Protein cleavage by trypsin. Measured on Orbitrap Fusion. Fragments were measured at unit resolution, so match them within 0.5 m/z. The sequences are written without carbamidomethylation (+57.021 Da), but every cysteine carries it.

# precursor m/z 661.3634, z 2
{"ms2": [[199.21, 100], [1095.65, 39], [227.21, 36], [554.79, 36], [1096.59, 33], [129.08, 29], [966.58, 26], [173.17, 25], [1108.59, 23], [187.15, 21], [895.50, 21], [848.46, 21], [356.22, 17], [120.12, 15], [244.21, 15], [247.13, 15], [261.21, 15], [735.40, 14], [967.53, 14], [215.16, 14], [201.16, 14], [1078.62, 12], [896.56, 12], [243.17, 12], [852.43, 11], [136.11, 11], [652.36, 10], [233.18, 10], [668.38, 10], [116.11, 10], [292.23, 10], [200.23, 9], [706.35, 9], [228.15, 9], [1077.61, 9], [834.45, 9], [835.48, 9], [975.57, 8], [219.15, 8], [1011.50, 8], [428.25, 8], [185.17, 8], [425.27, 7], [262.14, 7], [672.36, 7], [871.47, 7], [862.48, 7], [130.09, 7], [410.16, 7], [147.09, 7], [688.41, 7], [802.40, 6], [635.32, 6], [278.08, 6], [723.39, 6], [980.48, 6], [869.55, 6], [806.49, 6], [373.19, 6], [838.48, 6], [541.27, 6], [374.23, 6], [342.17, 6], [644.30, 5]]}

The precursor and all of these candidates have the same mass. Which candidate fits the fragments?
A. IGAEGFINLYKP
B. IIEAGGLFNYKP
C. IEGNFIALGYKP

Choice B (IIEAGGLFNYKP). Tally of matched b and y ions: 8 for A, 11 for B and 4 for C.

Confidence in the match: confident
Fragment matches: 116.11 y1 | 120.12 F immonium | 136.11 Y immonium | 199.21 a2 | 227.21 b2 | 244.21 y2 | 356.22 b3 | 541.27 b6 | 652.36 parent-H2O²⁺ | 668.38 y5 | 838.48 y7 | 895.50 y8 | 896.56 y8 isotope | 966.58 y9 | 967.53 y9 isotope | 1077.61 y10-H2O | 1078.62 b10 | 1095.65 y10 | 1096.59 y10 isotope